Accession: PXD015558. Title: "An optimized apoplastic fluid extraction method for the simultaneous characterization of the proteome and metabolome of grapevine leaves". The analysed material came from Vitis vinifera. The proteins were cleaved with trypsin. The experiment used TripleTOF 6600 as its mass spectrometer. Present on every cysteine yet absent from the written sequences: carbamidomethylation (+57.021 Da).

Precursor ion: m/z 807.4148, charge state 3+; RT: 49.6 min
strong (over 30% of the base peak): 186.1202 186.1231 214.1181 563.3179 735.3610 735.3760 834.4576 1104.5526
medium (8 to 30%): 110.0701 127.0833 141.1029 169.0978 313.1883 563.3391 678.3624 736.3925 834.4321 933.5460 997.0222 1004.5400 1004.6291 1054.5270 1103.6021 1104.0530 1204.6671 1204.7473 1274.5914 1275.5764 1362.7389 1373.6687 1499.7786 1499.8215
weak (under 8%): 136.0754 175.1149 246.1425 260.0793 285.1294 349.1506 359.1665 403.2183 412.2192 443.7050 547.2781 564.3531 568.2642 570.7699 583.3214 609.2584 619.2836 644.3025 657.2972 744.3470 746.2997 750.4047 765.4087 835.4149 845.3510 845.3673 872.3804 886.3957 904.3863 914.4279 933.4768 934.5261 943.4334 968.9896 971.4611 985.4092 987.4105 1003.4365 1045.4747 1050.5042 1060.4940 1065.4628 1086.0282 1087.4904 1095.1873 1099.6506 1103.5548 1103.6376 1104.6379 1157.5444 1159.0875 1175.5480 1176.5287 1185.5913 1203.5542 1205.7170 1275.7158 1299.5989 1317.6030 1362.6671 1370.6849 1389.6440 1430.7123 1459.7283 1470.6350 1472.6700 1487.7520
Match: NVVDGSTTFHSATVAVVGDGFLAR 99%
PTMs: none; Theoretical neutral mass: 2419.2132 Da; Matched intensity: 57%; Bonds covered: 15 of 23; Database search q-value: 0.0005; Source protein: Pectinesterase (VIT_11s0016g00290, F6HGZ1); Position in protein: 335-358; Organism: Vitis vinifera; Precursor neutral mass: 2419.223 Da; Order taken from the database: N1-V2, G5-F9, G20-A23
Peak identities:
- imm H, 110.07
- y1, 175.11
- a2, 186.12
- b2, 214.12
- b3, 313.19
- y5, 563.34
- y6, 678.36
- b15-H2O++, 735.36
- y7, 735.38
- b15++, 744.35
- y15++, 750.40
- b17-H2O++, 834.43
- y8, 834.46
- b9-NH3, 904.39
- y9, 933.55
- y20++, 997.02
- y10, 1004.54
- y21++, 1054.53
- y11, 1103.64
- y22++, 1104.05
- y22++ isotope, 1104.55
- y11 isotope, 1104.64
- y12, 1204.67
- y13, 1275.72
- b13-H2O, 1299.60
- b13, 1317.60
- y14, 1362.74
- a15, 1459.73
- b15-NH3, 1470.64
- b15, 1487.75
- y15, 1499.78